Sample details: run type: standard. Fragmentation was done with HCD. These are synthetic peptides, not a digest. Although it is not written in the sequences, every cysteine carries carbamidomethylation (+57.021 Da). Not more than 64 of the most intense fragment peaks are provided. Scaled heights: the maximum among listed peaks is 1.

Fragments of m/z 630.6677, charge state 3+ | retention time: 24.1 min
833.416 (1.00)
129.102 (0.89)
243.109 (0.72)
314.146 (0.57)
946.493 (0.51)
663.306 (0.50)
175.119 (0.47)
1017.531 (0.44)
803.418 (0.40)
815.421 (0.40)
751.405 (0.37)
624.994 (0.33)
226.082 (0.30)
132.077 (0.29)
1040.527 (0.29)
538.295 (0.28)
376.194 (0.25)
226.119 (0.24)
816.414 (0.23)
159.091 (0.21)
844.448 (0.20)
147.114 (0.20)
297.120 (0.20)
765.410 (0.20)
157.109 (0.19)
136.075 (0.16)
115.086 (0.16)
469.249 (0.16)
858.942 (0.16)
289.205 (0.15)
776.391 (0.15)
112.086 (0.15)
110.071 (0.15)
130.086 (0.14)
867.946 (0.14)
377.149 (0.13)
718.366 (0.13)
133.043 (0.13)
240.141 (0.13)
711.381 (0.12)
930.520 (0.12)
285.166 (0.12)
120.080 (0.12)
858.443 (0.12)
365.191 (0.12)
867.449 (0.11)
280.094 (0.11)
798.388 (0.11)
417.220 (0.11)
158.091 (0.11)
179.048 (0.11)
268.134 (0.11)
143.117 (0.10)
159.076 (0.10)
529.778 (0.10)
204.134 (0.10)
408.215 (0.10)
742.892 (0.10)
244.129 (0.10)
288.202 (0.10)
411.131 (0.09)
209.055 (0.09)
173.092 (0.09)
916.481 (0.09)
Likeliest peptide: RQPSPQRPQPPPYWR
Posterior probability: 0.99
Monoisotopic mass: 1888.9809 Da
Precursor neutral mass: 1888.981 Da
Residues the ladder does not order: P3-S4, P5-R7, P8-Q9, P11-Y13
Annotation: 112.086 (immonium R-NH3), 136.075 (immonium Y), 157.109 (y1-H2O), 158.091 (y1-NH3), 159.091 (immonium W), 175.119 (y1), 285.166 (b2), 365.191 (b3-NH3), 408.215 (y6²⁺), 417.220 (b7-NH3²⁺), 469.249 (b4), 529.778 (b9-NH3²⁺), 538.295 (b9²⁺), 624.994 (precursor-NH3³⁺), 711.381 (y11²⁺), 718.366 (y5), 765.410 (b13²⁺), 798.388 (y6-NH3), 803.418 (y13²⁺), 815.421 (y6), 858.443 (b14²⁺), 858.942 (y14-NH3²⁺), 867.449 (y14²⁺), 867.946 (y14²⁺+i), 1040.527 (y8)